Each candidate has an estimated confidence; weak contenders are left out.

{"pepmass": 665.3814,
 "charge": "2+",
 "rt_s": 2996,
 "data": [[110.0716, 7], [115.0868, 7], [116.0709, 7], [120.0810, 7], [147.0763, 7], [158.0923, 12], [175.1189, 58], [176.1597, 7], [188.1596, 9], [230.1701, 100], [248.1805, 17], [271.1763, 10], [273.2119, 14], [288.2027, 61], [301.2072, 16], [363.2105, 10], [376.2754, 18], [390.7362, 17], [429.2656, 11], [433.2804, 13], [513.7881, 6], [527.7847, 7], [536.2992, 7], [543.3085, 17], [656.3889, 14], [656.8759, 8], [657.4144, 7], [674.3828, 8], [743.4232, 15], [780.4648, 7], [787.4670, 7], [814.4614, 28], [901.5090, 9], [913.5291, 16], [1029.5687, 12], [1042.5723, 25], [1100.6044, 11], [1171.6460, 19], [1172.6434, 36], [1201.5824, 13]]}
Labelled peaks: 175.1189 y1 +R | 288.2027 y2 +I | 674.3828 y6 | 787.4670 y7 +L | 901.5090 y8 +N | 1029.5687 y9 +Q | 301.2072 b1 +(tmt)-A | 429.2656 b2 +Q | 543.3085 b3 +N | 656.3889 b4 +L | 743.4232 b5 +S | 814.4614 b6 +A | 913.5291 b7 +V | 1042.5723 b8 +E | 158.0923 y1-NH3 | 271.1763 y2-NH3 | 273.2119 a1 | 656.8759 precursor-NH3++ | 230.1701 intact tag
Top hit: (tmt)-AQNLSAVEIR
How sure: very high
Modified residues: a TMT 6/10/11-plex tag on the N-terminus | Formula: C54[13C]4H101N16[15N]O18 | Calculated mass: 1328.7615 Da | Error: -10.0 ppm | Share of listed intensity explained: 65% | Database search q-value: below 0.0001 | From protein: Isoleucine--tRNA ligase, mitochondrial (IARS2, A0A3Q2I7V9)

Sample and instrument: Organism of origin: Equus caballus. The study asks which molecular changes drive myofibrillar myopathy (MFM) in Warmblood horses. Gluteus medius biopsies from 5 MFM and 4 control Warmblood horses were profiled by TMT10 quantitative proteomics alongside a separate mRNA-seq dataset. Conditions of this sample: strain: Warmblood; material: gluteus medius muscle; mixed groups: myofibrillar myopathy and control horses in one TMT10 set; extract: RIPA buffer protein extract, tryptic peptides. Enzymatic digestion was performed using trypsin. Which instrument? Q Exactive HF.